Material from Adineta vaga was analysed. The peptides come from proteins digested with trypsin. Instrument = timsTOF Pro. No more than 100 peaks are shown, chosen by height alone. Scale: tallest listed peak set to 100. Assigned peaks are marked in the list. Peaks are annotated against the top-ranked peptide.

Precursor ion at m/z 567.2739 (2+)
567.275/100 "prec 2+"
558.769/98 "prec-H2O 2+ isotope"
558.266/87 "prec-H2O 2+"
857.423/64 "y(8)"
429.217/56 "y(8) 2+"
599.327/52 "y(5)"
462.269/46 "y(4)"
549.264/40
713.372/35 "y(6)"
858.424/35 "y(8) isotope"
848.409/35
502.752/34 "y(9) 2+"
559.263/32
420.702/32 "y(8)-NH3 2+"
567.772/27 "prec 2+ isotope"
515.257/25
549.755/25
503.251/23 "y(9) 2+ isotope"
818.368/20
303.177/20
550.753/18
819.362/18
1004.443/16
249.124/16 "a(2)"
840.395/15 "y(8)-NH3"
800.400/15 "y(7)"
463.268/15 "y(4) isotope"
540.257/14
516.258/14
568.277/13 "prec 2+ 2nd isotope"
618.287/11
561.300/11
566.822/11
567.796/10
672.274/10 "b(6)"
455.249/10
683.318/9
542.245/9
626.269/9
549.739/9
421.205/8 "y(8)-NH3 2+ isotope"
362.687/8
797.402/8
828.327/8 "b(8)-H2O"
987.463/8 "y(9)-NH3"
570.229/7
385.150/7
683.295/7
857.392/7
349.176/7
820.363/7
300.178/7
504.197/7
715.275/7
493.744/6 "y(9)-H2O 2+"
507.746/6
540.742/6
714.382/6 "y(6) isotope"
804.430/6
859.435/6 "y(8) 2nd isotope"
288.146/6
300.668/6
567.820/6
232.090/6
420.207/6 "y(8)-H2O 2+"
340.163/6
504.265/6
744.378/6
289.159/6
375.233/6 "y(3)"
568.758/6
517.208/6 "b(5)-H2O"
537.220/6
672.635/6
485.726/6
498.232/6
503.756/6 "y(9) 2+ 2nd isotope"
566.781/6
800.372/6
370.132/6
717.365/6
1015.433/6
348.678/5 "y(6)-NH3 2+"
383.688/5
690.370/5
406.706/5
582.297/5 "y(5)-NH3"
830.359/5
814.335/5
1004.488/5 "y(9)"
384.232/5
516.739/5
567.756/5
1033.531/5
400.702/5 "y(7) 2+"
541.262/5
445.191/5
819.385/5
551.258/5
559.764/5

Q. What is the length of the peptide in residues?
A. It contains 10 residues.

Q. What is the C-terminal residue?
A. R, arginine.

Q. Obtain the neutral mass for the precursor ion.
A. 1132.533 Da, where the mass equals 2 times (m/z − 1.00728).

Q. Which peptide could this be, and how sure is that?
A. EFGSNHSSLR
Certainty: 0.99

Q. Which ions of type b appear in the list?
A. b6.